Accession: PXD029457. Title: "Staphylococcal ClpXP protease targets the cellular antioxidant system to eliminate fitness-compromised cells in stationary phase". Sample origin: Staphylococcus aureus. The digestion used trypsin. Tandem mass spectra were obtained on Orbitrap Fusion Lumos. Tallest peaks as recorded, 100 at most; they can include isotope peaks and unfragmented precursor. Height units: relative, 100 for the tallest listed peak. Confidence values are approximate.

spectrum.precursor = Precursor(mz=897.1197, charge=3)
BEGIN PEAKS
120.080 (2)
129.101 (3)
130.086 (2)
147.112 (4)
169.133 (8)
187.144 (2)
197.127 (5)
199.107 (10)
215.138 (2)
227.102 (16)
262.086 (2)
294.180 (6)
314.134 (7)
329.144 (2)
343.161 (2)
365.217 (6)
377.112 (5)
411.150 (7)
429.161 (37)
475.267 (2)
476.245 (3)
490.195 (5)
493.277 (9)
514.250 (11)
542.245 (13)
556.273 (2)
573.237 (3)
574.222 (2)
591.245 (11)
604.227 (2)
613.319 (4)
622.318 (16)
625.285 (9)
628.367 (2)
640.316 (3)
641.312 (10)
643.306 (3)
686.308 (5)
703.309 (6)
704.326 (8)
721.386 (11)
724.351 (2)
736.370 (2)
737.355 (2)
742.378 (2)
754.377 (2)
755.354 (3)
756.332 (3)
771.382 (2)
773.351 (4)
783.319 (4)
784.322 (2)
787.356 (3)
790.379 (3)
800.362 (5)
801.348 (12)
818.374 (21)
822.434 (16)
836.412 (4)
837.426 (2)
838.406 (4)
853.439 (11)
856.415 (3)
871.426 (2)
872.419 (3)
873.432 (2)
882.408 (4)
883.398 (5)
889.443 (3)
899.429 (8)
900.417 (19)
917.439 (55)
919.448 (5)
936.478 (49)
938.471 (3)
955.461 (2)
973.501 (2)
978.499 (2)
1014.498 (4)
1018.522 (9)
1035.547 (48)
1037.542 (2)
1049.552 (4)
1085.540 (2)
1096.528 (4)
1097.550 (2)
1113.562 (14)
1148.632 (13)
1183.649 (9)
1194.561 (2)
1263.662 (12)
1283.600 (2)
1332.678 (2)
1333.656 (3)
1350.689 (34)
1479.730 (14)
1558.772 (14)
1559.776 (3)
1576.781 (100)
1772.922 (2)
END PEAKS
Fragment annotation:
147.112 → y1+
294.180 → y2+
365.217 → y3+
493.277 → y4+
622.318 → y5+
721.386 → y6+
822.434 → y7+
936.478 → y8+
1035.547 → y9+
1148.632 → y10+
1263.662 → y11+
1350.689 → y12+
1479.730 → y13+
1576.781 → y14+
1772.922 → y16+
215.138 → b2+
591.245 → b5+
704.326 → b6+
818.374 → b7+
917.439 → b8+
1014.498 → b9+
1113.562 → b10+
129.101 → y1-H2O+
130.086 → y1-NH3+
475.267 → y4-H2O+
476.245 → y4-NH3+
919.448 → y8-NH3+
1018.522 → y9-NH3+
1332.678 → y12-H2O+
1333.656 → y12-NH3+
1558.772 → y14-H2O+
197.127 → b2-H2O+
573.237 → b5-H2O+
574.222 → b5-NH3+
754.377 → b7-CH4SO+
800.362 → b7-H2O+
801.348 → b7-NH3+
853.439 → b8-CH4SO+
899.429 → b8-H2O+
900.417 → b8-NH3+
1096.528 → b10-NH3+
187.144 → a2+
790.379 → a7+
889.443 → a8+
199.107 → int. PE-CO
227.102 → int. PE
262.086 → int. M[+15.9949]N
314.134 → int. PES
329.144 → int. EQA
343.161 → int. NDL
377.112 → int. M[+15.9949]ND
429.161 → int. PESD
490.195 → int. LM[+15.9949]ND
542.245 → int. PESDI
625.285 → int. PVPESD
641.312 → int. PESDIV
120.080 → immonium F
1559.776 → y14-H2O+ isotope
Peptide call: TLM[+15.9949]NDLNVPVPESDIVNTVEQAFK (0.99)
Mods: oxidation on M3
Monoisotopic mass: 2688.3316 Da
Precursor mass error: +2.1 ppm
Bond coverage: 20 of 23
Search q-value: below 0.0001
Protein: Carbamoyl phosphate synthase large chain (carB, P63739)
Location: 134-157
Species: Staphylococcus aureus
Precursor neutral mass: 2688.337 Da
Order taken from the database: T1-L2, M3-D5